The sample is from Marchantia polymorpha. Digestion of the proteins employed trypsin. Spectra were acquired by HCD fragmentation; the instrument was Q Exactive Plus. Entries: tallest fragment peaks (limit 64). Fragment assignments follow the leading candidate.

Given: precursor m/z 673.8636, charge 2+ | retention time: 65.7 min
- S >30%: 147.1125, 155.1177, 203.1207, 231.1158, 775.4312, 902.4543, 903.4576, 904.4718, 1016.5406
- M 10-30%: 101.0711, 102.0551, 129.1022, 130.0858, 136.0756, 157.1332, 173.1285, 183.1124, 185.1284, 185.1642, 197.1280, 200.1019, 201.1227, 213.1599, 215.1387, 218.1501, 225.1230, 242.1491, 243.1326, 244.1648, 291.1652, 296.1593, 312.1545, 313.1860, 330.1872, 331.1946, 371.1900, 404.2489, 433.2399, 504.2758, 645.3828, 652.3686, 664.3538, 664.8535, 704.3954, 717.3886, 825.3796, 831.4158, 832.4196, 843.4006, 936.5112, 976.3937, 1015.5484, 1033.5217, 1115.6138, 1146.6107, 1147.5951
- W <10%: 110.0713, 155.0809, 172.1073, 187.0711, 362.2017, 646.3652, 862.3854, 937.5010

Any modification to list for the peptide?
No modifications to list.

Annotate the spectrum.
147.1125 (y1 +K), 291.1652 (y3 +GS), 362.2017 (y4 +A), 433.2399 (y5 +A), 504.2758 (y6 +A), 704.3954 (y8 +SL), 775.4312 (y9 +A), 904.4718 (y10 +E), 1146.6107 (y12 +EL), 201.1227 (b2 +VT), 129.1022 (y1-H2O), 130.0858 (y1-NH3), 183.1124 (b2-H2O), 312.1545 (b3-H2O), 173.1285 (a2), 664.8535 (prec-H2O++), 200.1019 (internal-AAG), 102.0551 (immonium E)

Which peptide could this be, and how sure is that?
{"VTELEASLAAAGSK": "almost certain"}

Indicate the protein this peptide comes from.
Uncharacterized protein (AXG93_3256s1110, A0A176VM78), residues 494 to 507; the same sequence is also encoded elsewhere (other genes: 1).

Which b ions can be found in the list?
b2.

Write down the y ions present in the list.
y1, y3, y4, y5, y6, y8, y9, y10 and y12.

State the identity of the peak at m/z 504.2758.
At m/z 504.2758 the ion is y6, which denotes the last 6 residues (AAAGSK), charge 1+.